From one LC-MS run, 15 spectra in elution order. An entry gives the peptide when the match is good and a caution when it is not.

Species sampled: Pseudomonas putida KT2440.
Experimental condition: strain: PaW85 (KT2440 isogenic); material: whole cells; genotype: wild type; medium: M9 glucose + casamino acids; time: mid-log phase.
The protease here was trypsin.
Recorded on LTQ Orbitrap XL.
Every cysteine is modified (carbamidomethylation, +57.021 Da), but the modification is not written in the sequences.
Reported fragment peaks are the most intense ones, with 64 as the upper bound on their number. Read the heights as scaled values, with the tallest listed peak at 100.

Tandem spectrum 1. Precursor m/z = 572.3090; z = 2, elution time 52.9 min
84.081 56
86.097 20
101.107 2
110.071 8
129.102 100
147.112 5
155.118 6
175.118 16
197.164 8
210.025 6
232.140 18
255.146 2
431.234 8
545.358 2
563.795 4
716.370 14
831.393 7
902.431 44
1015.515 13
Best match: KIADGLDAANR
Confidence in the match: near certain
PTMs: none
Intensity explained: 55%
Residues whose order the peaks leave open: G5-D7, A8-N10
Peak identities:
  175.118 y1
  431.234 y4
  716.370 y7
  831.393 y8
  902.431 y9
  1015.515 y10
  101.107 a1
  563.795 p-NH3^2
  84.081 imm(K-NH3)
  86.097 imm(L/I)

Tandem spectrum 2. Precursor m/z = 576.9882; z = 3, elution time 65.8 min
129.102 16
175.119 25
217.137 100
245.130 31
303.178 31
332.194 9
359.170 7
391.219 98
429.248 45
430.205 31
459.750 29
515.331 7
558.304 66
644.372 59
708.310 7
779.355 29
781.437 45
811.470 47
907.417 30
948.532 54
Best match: LAREELVHHEQVLR
Confidence in the match: very likely
PTMs: none
Intensity explained: 48%
Residues whose order the peaks leave open: L1-V7, Q11-L13
Peak identities:
  175.119 y1
  515.331 y4
  644.372 y5
  781.437 y6
  391.219 y6^2
  459.750 y7^2
  811.470 b7
  948.532 b8

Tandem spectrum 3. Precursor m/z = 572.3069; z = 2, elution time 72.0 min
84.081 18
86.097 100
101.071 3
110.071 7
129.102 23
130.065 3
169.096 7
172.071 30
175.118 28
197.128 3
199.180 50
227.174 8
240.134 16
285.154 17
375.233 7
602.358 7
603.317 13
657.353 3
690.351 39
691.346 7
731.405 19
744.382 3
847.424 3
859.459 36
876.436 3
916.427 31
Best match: NGLQEQVTVR
Confidence in the match: near certain
PTMs: none
Intensity explained: 51%
Residues whose order the peaks leave open: N1-G2, Q6-V7, T8-V9
Peak identities:
  175.118 y1
  375.233 y3
  602.358 y5
  731.405 y6
  859.459 y7
  172.071 b2
  285.154 b3
  86.097 imm(L/I)
  101.071 imm(Q)

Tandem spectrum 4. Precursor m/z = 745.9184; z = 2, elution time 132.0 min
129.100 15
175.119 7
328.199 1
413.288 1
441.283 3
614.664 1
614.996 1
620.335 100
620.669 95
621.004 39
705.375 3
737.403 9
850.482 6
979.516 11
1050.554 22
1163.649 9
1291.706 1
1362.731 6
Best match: KAQIAELQTFVSR
Confidence in the match: near certain
PTMs: none
Intensity explained: 23%
Residues whose order the peaks leave open: Q8-S12
Peak identities:
  175.119 y1
  737.403 y6
  850.482 y7
  979.516 y8
  1050.554 y9
  1163.649 y10
  1291.706 y11
  1362.731 y12
  328.199 b3
  441.283 b4
  413.288 a4

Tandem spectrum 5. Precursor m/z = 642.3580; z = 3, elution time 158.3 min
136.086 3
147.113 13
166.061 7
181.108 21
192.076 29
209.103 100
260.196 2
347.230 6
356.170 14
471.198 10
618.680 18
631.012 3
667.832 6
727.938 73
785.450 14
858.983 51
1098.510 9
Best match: AHFDPNRVQVSTLLSIK
Confidence in the match: very likely
PTMs: none
Intensity explained: 87%
Residues whose order the peaks leave open: P5-L14
Peak identities:
  147.113 y1
  260.196 y2
  347.230 y3
  727.938 y13^2
  785.450 y14^2
  858.983 y15^2
  618.680 y16^3
  209.103 b2
  356.170 b3
  471.198 b4
  667.832 b12-H2O^2
  181.108 a2

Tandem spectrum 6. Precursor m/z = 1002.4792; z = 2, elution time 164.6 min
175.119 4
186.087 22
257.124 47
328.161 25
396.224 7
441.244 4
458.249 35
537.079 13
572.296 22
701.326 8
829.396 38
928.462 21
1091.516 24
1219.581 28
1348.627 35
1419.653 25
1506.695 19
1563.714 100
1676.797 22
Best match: GQAALGSAEQYVQENPWR
Confidence in the match: near certain
PTMs: none
Intensity explained: 94%
Residues whose order the peaks leave open: G1-Q2, Q13-E14, P16-W17
Peak identities:
  175.119 y1
  458.249 y3
  572.296 y4
  829.396 y6
  928.462 y7
  1091.516 y8
  1219.581 y9
  1348.627 y10
  1419.653 y11
  1506.695 y12
  1563.714 y13
  1676.797 y14
  186.087 b2
  257.124 b3
  328.161 b4
  441.244 b5

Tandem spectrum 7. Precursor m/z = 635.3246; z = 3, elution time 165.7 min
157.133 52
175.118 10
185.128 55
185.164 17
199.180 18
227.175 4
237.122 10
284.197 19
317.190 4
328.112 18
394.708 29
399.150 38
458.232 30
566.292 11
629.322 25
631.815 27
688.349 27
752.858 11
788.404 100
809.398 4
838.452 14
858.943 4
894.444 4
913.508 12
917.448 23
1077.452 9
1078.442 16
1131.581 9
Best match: QSEALLMTLEPMKDAAR
Confidence in the match: very likely
PTMs: none
Intensity explained: 75%
Residues whose order the peaks leave open: Q1-L5, T8-L9, P11-D14
Peak identities:
  175.118 y1
  317.190 y3
  788.404 y7
  394.708 y7^2
  917.448 y8
  1131.581 y10
  566.292 y10^2
  631.815 y11^2
  688.349 y12^2
  328.112 b3-NH3
  399.150 b4-NH3
  629.322 p-H2O^3
  157.133 int(AL-CO)
  185.128 int(AL)
  199.180 int(LL-CO)
  227.175 int(LL)

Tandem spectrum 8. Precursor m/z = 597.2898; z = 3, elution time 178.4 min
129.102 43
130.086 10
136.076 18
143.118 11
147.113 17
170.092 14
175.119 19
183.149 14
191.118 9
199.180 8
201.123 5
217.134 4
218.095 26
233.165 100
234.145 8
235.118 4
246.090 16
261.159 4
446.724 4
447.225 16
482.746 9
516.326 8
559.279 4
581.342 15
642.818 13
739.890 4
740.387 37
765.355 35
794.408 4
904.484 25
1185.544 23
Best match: FINMVDEFYDRNVK
Confidence in the match: very likely
PTMs: none
Intensity explained: 60%
Residues whose order the peaks leave open: F1-I2, N3-M4, D6-F8, Y9-D10, R11-V13
Peak identities:
  147.113 y1
  516.326 y4
  794.408 y6
  1185.544 y9
  642.818 y10^2
  765.355 y12^2
  261.159 b2
  129.102 y1-H2O
  130.086 y1-NH3
  233.165 a2
  218.095 int(NM-CO)
  246.090 int(NM)
  136.076 imm(Y)

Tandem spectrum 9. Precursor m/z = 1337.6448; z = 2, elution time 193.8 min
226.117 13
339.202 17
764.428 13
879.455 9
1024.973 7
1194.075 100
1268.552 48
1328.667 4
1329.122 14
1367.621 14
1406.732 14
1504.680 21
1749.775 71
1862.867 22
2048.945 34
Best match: TSVPQIWIGSTHVGGCDDLYALER
Confidence in the match: very likely
PTMs: only the fixed ones
Intensity explained: 99%
Residues whose order the peaks leave open: T1-V3, P4-I6, G9-T11, G14-D17, L19-R24
Peak identities:
  764.428 y6
  879.455 y7
  1268.552 y11
  1367.621 y12
  1504.680 y13
  1749.775 y16
  1862.867 y17
  2048.945 y18
  1024.973 y18^2
  1194.075 y21^2
  1406.732 b13
  1329.122 p-NH3^2
  226.117 int(PQ)
  339.202 int(PQI)

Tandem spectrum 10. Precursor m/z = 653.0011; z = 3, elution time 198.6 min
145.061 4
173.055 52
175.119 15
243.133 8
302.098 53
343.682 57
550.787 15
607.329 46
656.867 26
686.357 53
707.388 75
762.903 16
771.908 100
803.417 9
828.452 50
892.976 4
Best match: GDELETVILSVDPERER
Confidence in the match: near certain
PTMs: none
Intensity explained: 98%
Residues whose order the peaks leave open: G1-D2, L9-D12, P13-E16
Peak identities:
  175.119 y1
  686.357 y5
  343.682 y5^2
  550.787 y9^2
  607.329 y10^2
  656.867 y11^2
  707.388 y12^2
  771.908 y13^2
  828.452 y14^2
  892.976 y15^2
  173.055 b2
  302.098 b3
  762.903 y13-H2O^2
  145.061 a2
  243.133 int(EL)

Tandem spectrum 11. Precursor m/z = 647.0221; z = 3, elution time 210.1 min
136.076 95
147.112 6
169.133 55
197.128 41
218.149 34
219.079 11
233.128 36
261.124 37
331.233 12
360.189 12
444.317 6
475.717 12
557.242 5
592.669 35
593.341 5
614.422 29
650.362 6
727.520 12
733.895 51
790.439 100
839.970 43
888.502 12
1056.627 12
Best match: YPVIGESHDDVLGILLAK
Confidence in the match: near certain
PTMs: none
Intensity explained: 93%
Residues whose order the peaks leave open: G5-H8, V11-L12, G13-I14
Peak identities:
  147.112 y1
  218.149 y2
  331.233 y3
  444.317 y4
  614.422 y6
  1056.627 y10
  733.895 y14^2
  790.439 y15^2
  839.970 y16^2
  888.502 y17^2
  592.669 y17^3
  261.124 b2
  360.189 b3
  557.242 b10^2
  233.128 a2
  169.133 int(PV-CO)
  197.128 int(PV)
  136.076 imm(Y)

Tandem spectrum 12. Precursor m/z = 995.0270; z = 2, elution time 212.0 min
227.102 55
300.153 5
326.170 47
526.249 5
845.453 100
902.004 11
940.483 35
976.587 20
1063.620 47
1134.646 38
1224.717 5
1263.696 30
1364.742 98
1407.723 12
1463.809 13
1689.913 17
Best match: ADLPEVTEASGALFEALKK
Confidence in the match: very likely
PTMs: none
Intensity explained: 90%
Residues whose order the peaks leave open: A1-D2, P4-E5, G11-K19
Peak identities:
  976.587 y9
  1063.620 y10
  1134.646 y11
  1263.696 y12
  1364.742 y13
  1463.809 y14
  1689.913 y16
  845.453 y16^2
  902.004 y17^2
  300.153 b3
  526.249 b5
  227.102 int(PE)
  326.170 int(DLP)

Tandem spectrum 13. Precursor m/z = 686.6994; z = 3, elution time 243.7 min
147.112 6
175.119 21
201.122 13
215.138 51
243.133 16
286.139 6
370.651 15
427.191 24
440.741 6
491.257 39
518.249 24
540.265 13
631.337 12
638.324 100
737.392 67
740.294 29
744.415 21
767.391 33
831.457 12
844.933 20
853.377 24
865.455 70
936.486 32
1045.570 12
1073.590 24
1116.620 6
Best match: LEPVDLDLNLAQVFSQTR
Confidence in the match: very likely
PTMs: none
Intensity explained: 59%
Residues whose order the peaks leave open: L1-E2, P3-L10, S15-T17
Peak identities:
  175.119 y1
  491.257 y4
  638.324 y5
  737.392 y6
  865.455 y7
  936.486 y8
  243.133 b2
  215.138 a2
  540.265 int(PVDLD)

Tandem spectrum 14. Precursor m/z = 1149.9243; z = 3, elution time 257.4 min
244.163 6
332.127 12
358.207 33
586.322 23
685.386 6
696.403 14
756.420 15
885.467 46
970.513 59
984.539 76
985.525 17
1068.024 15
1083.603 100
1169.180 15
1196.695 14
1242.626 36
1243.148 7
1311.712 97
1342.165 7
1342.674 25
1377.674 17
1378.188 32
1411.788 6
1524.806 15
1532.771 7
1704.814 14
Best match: MAEALNAIRP[Oxidation]TLSYGDFGNVDIVVEAVVENPK
Confidence in the match: toss-up
Other possibilities: M[Oxidation]AEALNAIRPTLSYGDFGNVDIVVEAVVENPK (long shot)
Peak identities for the first candidate:
  244.163 y2
  358.207 y3
  586.322 y5
  685.386 y6
  756.420 y7
  885.467 y8
  984.539 y9
  1083.603 y10
  1196.695 y11
  1311.712 y12
  1524.806 y14
  332.127 b3
  970.513 b9

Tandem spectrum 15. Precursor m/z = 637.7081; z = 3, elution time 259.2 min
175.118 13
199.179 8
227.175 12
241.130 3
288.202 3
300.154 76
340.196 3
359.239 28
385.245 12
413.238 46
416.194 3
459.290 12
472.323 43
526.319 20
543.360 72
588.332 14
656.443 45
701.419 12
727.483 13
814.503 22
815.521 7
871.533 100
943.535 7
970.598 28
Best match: ADLLIVGAGMVGSALALALR
Confidence in the match: near certain
PTMs: none
Intensity explained: 86%
Residues whose order the peaks leave open: A1-L3, V6-M10, G12-S13
Peak identities:
  175.118 y1
  288.202 y2
  359.239 y3
  472.323 y4
  543.360 y5
  656.443 y6
  727.483 y7
  871.533 y9
  970.598 y10
  300.154 b3
  413.238 b4
  526.319 b5
  385.245 a4
  199.179 int(LL-CO)
  227.175 int(LL)